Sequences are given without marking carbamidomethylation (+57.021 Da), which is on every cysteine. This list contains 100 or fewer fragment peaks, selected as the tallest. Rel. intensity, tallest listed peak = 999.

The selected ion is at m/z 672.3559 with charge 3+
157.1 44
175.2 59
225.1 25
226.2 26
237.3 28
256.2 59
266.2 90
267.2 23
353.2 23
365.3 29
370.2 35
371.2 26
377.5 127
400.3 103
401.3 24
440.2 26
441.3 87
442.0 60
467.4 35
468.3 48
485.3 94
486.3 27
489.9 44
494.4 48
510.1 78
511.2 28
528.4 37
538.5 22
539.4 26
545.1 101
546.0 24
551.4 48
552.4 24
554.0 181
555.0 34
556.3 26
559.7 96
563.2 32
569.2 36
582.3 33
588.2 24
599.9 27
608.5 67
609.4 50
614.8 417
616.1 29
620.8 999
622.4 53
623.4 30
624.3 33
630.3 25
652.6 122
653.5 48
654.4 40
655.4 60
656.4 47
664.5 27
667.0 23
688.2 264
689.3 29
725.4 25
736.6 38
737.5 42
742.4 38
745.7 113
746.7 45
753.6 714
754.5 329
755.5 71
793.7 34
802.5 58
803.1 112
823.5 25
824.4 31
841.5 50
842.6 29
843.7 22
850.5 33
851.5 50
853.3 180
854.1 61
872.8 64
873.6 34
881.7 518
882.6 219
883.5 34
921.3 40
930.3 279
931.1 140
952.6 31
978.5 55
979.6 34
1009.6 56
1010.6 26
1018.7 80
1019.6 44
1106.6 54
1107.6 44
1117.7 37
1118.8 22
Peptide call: GVPGTNDAGEVHKPQKPQR (confidence 0.99)
Mods: none
Chemical formula: C85H139N29O28
Precursor mass error: +5.7 ppm
Bonds covered: 11 of 18
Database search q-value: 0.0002
Neutral mass: 2014.046 Da
Residues whose order the peaks leave open: G1-V2, P3-G4, T5-N6, G9-E10, H12-K13, P14-Q15, P17-Q18
Assigned peaks:
175.2  y1
377.5  y6^2+
400.3  y3
401.3  y3 13C
528.4  y4
559.7  y9^2+
620.8  y17^3+
652.6  y11^2+
688.2  y12^2+
745.7  y13^2+
753.6  y6
754.5  y6 13C
853.3  y15^2+
881.7  y7 or y16^2+
930.3  y17^2+
1018.7  y8
1019.6  y8 13C
1117.7  y9
1118.8  y9 13C

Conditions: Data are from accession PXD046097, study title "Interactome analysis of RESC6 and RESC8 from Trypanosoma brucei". Source organism: Trypanosoma brucei. Biotin labelling (100 µM, 20 min), mitochondrial isolation, streptavidin bead pulldown, SDS-aided on-bead precipitation and trypsin digestion; nano-LC on a 65 cm CSH C18 column, Orbitrap Fusion Lumos, DDA with HCD and ion trap MS2. Proteins were cut into peptides with trypsin. The fragmentation method was HCD, and the measurements were made on Orbitrap Fusion Lumos. MS2 resolution: low (0.5 m/z tolerance).